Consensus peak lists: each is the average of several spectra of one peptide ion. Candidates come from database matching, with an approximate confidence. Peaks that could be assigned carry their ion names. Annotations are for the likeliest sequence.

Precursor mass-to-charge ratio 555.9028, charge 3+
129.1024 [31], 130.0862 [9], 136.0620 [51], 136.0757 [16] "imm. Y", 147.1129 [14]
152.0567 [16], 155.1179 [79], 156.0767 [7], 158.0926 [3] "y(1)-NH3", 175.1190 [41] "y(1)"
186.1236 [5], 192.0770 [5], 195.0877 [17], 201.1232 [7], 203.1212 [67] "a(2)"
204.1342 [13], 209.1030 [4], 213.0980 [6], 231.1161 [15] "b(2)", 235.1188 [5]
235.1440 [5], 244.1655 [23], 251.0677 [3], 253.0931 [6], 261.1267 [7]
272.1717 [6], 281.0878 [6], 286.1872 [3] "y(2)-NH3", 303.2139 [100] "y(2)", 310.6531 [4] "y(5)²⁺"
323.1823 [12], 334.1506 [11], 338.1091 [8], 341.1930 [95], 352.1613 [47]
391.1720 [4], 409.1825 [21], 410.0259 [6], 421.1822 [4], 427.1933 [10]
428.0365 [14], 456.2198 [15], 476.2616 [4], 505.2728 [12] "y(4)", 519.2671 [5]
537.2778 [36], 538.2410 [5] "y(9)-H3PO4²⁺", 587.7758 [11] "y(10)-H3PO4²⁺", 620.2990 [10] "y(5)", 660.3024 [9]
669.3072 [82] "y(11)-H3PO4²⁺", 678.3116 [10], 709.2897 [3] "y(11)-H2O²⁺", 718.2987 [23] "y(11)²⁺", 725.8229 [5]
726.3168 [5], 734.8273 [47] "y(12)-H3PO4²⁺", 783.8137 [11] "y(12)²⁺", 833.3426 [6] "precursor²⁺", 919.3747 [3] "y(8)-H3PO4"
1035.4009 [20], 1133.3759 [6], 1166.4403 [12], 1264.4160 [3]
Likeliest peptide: VMYVRS[Phospho]DDDSDKR [99%]
PTMs: phosphorylation on S6
Monoisotopic mass: 1664.6866 Da
Intensity explained: 40%

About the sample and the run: Sample species: Escherichia coli. Fragmentation technique: HCD.